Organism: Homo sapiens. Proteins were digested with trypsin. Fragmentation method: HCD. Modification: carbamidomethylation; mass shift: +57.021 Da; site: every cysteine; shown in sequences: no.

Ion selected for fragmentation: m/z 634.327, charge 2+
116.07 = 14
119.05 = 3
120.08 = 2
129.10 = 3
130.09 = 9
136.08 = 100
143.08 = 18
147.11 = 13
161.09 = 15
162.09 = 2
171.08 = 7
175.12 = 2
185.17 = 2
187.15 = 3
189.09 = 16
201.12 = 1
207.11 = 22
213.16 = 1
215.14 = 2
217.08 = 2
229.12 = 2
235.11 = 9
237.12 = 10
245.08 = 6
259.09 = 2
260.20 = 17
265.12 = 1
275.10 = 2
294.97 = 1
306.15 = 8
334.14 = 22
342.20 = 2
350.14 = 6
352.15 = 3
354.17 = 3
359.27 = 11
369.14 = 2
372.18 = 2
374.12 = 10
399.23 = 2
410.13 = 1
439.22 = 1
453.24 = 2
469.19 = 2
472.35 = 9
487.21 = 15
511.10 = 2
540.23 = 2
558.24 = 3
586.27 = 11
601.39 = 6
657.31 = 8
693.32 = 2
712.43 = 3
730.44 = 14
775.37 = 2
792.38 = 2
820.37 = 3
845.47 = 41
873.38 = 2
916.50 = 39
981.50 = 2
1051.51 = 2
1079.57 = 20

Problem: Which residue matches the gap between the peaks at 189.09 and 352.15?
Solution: Observed difference: 163.06. Matching residue: tyrosine (Y). Residue mass: 163.06.

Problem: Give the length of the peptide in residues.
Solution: Residues: 11.

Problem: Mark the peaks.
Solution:
mz,ion
147.11,y1
260.20,y2
359.27,y3
472.35,y4
601.39,y5
730.44,y6
845.47,y7
916.50,y8
1079.57,y9
189.09,b2
352.15,b3
129.10,y1-H2O
130.09,y1-NH3
712.43,y6-H2O
171.08,b2-H2O
334.14,b3-H2O
161.09,a2
185.17,internal LV-CO
207.11,internal YA-CO
213.16,internal LV
217.08,internal DE-CO
235.11,internal YA
237.12,internal TY-CO
245.08,internal DE
259.09,internal EE
265.12,internal TY
342.20,internal ELV
350.14,internal YAD
354.17,internal EEL-H2O
372.18,internal EEL
374.12,internal DEE
487.21,internal DEEL
136.08,imm Y

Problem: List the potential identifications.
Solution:
1. STYADEELVIK: confident, 99%

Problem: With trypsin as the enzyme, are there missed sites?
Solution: No missed sites.

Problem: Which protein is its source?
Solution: Zinc finger protein 398 (ZNF398, Q8TD17), residues 255 to 265.